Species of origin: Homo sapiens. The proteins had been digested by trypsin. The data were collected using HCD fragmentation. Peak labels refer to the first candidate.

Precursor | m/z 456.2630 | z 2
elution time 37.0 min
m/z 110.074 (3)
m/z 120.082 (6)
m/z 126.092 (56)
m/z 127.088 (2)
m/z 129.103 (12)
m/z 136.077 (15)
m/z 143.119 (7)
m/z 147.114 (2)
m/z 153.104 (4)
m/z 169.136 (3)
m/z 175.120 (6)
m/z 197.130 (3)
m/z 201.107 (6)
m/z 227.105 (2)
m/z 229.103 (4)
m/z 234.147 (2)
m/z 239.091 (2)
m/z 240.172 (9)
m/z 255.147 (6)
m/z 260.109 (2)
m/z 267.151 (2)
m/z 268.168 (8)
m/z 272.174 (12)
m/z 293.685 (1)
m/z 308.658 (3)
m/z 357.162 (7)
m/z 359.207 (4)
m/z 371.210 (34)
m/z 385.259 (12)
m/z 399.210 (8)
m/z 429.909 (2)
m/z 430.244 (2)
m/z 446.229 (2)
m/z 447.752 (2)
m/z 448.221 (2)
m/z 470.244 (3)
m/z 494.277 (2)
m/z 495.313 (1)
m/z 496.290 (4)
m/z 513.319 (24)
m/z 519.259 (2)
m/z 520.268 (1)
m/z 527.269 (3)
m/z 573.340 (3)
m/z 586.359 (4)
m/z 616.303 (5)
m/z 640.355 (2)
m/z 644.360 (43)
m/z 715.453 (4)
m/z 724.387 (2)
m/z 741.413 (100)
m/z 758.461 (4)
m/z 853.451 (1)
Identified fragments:
- 175.120: y1
- 272.174: y2
- 385.259: y3
- 513.319: y4
- 644.360: y5
- 741.413: y6
- 371.210: y6(2+)
- 268.168: b2
- 399.210: b3
- 527.269: b4
- 640.355: b5
- 255.147: y2-NH3
- 496.290: y4-NH3
- 724.387: y6-NH3
- 143.119: a1
- 240.172: a2
- 447.752: precursor-NH3(2+)
- 201.107: internal-PM-CO
- 229.103: internal-PM
- 260.109: internal-MQ
- 357.162: internal-PMQ
- 470.244: internal-PMQL
Best hit: (+42.01)-KPMQLPR, probability 99%
Modified residues: acetylation on the N-terminus | Molecular formula: C40H70N12O10S | Mass error: +6.1 ppm | Share of listed intensity explained: 66% | Bond coverage: 6 of 6 | Protein: Cyclin-dependent kinase 19 (CDK19, Q9BWU1) | Residues: 119-125 | Organism: Homo sapiens | Precursor neutral mass: 910.511 Da | Order not fixed by the main ion series: none